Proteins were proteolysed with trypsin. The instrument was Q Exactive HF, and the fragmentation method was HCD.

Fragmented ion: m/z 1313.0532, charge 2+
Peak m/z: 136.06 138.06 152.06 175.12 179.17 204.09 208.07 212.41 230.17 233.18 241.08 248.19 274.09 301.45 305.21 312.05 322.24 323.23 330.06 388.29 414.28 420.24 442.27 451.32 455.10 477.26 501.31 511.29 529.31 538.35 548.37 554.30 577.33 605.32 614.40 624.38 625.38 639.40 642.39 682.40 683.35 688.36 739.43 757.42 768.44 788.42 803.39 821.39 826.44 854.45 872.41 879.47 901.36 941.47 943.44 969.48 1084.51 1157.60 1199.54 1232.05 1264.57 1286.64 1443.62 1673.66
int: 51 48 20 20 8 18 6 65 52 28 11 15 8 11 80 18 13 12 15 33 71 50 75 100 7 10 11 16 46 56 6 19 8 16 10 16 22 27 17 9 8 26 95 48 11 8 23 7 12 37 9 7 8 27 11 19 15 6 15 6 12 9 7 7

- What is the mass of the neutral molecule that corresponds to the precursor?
  Neutral mass = 2 × (m/z − 1.00728) = 2624.092 Da.

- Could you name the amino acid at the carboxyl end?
  Lysine (K).

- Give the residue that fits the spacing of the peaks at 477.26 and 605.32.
  The interval measures 128.06 and matches glutamine (Q), residue mass 128.06.

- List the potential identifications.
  {"[TMTpro]-DGQT[Phospho]DS[Phospho]AAEESSSQETSK[TMTpro]": "very likely, 90%"}

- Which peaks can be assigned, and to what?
  305.21 -> tag ion; 420.24 -> b1; 451.32 -> y1; 477.26 -> b2; 538.35 -> y2; 577.33 -> a3; 605.32 -> b3; 639.40 -> y3; 688.36 -> b4-H3PO4; 768.44 -> y4; 803.39 -> b5-H3PO4; 879.47 -> y5-NH3; 901.36 -> b5; 1157.60 -> y8; 1286.64 -> y9